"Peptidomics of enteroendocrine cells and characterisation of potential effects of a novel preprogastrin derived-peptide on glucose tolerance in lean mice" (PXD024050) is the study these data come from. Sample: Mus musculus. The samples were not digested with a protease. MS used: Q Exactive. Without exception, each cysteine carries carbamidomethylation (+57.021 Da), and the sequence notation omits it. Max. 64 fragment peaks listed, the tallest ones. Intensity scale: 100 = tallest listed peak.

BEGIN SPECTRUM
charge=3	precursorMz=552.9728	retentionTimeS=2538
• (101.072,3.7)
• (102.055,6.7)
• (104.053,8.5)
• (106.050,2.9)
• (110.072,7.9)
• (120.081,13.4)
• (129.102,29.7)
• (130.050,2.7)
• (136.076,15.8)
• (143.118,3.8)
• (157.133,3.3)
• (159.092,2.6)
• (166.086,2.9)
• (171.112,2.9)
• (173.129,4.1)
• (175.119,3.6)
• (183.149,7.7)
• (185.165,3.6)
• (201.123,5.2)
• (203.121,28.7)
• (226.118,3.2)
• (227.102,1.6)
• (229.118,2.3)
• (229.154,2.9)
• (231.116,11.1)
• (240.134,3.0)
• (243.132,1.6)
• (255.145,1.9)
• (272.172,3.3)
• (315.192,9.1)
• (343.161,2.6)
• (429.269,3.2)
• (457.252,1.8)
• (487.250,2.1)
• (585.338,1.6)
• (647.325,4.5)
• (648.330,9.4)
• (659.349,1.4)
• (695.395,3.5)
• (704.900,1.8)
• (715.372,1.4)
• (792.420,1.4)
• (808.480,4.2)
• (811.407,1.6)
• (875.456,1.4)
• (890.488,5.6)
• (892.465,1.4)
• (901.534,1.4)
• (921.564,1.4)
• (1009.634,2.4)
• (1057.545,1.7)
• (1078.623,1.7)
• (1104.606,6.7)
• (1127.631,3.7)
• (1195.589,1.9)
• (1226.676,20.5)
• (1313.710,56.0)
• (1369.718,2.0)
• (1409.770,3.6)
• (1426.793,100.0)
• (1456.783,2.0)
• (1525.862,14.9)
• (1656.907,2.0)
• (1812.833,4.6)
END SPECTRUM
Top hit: MVLSGCAIIVRGQPR [high]
Molecular formula: C70H125N23O19S2 | Precursor error: +0.1 ppm | Explained intensity: 60% | Bonds covered: 9 of 14 | From protein: Staphylococcal nuclease domain-containing protein 1 (Snd1, Q78PY7) | Location: 26-40 | Species: Mus musculus | Measured neutral mass: 1655.897 Da
Peaks accounted for:
mz,ion
101.07,imm. Q
104.05,imm. M
173.13,internal LS-CO
175.12,y1
201.12,internal LS
203.12,a2
226.12,internal QP
231.12,b2
255.15,y2-NH3
272.17,y2
457.25,y4
585.34,y10^2+
695.40,y6-NH3
704.90,y13-H2O^2+
808.48,y7-NH3
921.56,y8-NH3
1009.63,y9
1226.68,y11
1313.71,y12
1409.77,y13-NH3
1426.79,y13
1525.86,y14
1656.91,prec